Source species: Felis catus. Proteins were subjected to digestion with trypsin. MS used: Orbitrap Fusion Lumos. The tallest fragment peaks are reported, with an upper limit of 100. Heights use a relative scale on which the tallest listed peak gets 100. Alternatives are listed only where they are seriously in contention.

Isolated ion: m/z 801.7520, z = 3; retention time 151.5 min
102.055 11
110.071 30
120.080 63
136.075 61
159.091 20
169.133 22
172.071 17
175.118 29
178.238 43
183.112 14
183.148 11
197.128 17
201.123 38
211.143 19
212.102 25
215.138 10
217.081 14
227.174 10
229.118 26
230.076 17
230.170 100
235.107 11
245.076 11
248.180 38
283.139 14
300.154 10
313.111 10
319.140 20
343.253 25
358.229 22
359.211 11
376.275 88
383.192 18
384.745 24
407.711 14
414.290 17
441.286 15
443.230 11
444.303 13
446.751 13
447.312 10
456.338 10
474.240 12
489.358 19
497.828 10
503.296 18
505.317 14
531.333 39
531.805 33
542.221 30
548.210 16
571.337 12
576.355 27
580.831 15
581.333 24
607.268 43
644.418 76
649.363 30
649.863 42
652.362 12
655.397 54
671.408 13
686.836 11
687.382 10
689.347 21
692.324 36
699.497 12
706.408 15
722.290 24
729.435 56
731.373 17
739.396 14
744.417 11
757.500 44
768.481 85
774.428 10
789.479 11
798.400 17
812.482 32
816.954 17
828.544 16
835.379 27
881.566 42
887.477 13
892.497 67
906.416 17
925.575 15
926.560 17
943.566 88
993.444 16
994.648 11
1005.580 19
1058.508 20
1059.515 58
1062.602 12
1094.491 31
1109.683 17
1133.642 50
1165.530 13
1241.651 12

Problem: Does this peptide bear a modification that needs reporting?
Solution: Yes. Modification entry: a TMT 6/10/11-plex tag on the N-terminus.

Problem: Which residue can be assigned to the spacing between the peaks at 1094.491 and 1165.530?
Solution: The match is alanine (A): gap 71.039, residue mass 71.037.

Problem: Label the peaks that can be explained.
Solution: 175.118 y1, 607.268 y5, 722.290 y6, 835.379 y7, 906.416 y8, 993.444 y9, 1094.491 y10, 1165.530 y11, 358.229 b1, 655.397 b4, 768.481 b5, 881.566 b6, 994.648 b7, 1109.683 b8, 102.055 Imm-E, 230.170 cleaved tag

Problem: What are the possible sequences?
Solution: [TMT6plex]-QPTVLILDEATSALDSESER (99%)

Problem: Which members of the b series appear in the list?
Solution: b1, b4, b5, b6, b7 and b8.

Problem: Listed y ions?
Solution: y1, y5, y6, y7, y8, y9, y10 and y11.

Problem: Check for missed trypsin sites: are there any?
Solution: The peptide contains none.

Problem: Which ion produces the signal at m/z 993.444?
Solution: What appears at m/z 993.444 is y9, namely the last 9 residues (SALDSESER), charge 1+.